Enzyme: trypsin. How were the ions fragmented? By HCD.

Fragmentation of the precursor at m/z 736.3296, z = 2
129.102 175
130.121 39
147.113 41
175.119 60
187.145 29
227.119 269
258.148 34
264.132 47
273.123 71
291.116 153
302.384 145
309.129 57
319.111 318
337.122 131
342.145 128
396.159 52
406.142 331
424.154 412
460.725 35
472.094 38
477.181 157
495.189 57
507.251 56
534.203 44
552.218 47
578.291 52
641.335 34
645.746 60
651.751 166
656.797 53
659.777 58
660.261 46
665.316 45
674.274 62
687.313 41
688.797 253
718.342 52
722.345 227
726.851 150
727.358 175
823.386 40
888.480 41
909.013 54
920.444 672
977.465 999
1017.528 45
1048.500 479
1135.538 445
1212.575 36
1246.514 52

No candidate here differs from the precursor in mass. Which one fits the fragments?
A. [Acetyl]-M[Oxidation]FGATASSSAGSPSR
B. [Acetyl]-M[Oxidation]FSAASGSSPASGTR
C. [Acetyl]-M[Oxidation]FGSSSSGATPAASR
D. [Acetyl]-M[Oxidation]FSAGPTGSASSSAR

It's D: [Acetyl]-M[Oxidation]FSAGPTGSASSSAR. Matching the b and y ions to the spectrum gives 3 for A, 7 for B, 3 for C and 15 for D.

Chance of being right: 99%
Explained peaks: y1 175.12, b2-CH4SO 273.12, a2 309.13, b2-H2O 319.11, b2 337.12, a3 396.16, b3-H2O 406.14, b3 424.15, y10(2+) 460.73, b4-H2O 477.18, b4 495.19, y5 507.25, b5-H2O 534.20, b5 552.22, y6 578.29, y7 665.32, y8 722.35, y9 823.39, y10 920.44, y11 977.47, y12 1048.50, y13 1135.54